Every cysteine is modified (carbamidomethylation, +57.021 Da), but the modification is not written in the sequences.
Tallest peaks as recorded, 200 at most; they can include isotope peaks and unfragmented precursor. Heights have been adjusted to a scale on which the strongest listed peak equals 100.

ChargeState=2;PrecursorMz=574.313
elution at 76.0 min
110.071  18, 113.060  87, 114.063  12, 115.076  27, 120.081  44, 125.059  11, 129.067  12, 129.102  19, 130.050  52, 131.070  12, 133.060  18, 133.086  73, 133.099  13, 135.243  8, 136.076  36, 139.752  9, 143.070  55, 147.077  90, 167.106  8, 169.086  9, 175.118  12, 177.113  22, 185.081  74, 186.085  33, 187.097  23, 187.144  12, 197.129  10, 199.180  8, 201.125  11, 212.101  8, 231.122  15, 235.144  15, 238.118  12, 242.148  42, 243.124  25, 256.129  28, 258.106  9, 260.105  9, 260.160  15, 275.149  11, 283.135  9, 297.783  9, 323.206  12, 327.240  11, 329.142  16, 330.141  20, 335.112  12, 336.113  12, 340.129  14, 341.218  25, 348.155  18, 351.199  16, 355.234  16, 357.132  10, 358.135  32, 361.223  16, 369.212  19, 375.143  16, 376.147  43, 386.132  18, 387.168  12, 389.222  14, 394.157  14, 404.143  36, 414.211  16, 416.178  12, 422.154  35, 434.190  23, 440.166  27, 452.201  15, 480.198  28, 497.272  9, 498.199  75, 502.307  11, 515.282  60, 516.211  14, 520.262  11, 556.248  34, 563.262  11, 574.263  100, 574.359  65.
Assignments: 147.077 = y1 +Q, 260.160 = y2 +I, 515.282 = y5 +PGT, 129.067 = b2 +AG, 242.148 = b3 +L, 355.234 = b4 +I, 502.307 = b5 +F, 130.050 = y1-17, 497.272 = y5-18, 327.240 = a4, 120.081 = imm. F
Sequence: AGLIFMPGTIQ
ID confidence: 0.99
Modified residues: none | Formula: C53H86N12O14S | Calculated mass: 1146.6107 Da | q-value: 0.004 | Peptide ends: one end was not made by the enzyme

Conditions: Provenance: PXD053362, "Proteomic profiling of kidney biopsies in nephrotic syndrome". The sample material stems from Homo sapiens. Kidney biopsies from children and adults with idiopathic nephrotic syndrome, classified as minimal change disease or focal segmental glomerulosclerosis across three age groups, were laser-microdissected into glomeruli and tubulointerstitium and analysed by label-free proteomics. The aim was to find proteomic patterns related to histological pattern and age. The peptides result from digestion with trypsin. MS instrument: Orbitrap Exploris 480 | fragmentation: HCD.